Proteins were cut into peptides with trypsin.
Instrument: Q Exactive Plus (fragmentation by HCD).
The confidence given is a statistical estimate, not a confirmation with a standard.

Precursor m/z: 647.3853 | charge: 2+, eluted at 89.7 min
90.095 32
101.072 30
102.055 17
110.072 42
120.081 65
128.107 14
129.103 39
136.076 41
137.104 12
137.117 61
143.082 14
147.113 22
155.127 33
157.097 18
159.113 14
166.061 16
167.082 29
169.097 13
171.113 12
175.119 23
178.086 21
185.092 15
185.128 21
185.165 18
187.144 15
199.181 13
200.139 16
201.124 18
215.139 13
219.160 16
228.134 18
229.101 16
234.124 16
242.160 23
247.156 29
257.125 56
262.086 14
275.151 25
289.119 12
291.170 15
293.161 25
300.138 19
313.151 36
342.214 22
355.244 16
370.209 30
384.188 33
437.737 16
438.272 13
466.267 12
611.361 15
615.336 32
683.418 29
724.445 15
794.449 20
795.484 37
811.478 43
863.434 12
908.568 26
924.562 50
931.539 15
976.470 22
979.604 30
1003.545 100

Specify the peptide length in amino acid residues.
Residues: 13.

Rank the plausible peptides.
{"AANLLQSGAILSK(+8.01)": 0.99}

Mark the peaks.
155.13 is y_1, 242.16 is y_2, 355.24 is y_3, 683.42 is y_7, 342.21 is y_7++, 811.48 is y_8, 924.56 is y_9, 143.08 is b_2, 257.13 is b_3, 370.21 is b_4, 137.12 is y_1-H2O, 794.45 is y_8-NH3, 466.27 is b_5-NH3, 101.07 is imm(Q)

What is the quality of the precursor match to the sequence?
We calculate m/z 647.3845, so the error is +1.3 ppm.